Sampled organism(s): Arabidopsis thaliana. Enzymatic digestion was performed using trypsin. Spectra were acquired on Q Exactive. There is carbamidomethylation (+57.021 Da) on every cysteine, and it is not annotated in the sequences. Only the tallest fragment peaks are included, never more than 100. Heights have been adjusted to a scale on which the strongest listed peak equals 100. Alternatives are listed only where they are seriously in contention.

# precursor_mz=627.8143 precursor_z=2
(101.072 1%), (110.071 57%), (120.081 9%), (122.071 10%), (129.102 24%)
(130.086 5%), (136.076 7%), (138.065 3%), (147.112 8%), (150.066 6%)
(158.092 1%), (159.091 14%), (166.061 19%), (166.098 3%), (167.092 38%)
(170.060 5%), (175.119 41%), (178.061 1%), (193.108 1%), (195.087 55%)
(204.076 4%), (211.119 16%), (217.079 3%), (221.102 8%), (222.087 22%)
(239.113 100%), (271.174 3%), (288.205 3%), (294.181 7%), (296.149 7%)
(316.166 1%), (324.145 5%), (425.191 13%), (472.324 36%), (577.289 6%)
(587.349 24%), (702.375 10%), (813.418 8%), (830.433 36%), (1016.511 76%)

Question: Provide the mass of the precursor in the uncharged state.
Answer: With 1.00728 as the proton mass, (m/z − 1.00728) × 2 = 1253.614 Da.

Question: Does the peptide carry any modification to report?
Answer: No, there is none to report.

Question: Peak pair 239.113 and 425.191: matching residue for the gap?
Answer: The step is 186.078; tryptophan (W) has residue mass 186.079 and matches it.

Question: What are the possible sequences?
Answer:
1. THWQDDALIR 0.99

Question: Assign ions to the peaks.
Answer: 101.072 (Q immonium), 110.071 (H immonium), 158.092 (y1-NH3), 159.091 (W immonium), 175.119 (y1), 211.119 (a2), 221.102 (b2-H2O), 239.113 (b2), 271.174 (y2-NH3), 288.205 (y2), 294.181 (y5²⁺), 296.149 (int(HW-CO)), 324.145 (int(HW)), 425.191 (b3), 472.324 (y4), 577.289 (y9²⁺), 587.349 (y5), 702.375 (y6), 830.433 (y7), 1016.511 (y8)

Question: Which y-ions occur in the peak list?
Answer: y1, y2, y4, y5, y6, y7, y8 and y9.

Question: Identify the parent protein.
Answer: Phospholipase D delta (PLDDELTA, Q9C5Y0), residues 479 to 488 (not unique: other genes encoding it, 1).

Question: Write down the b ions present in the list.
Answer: b2 and b3.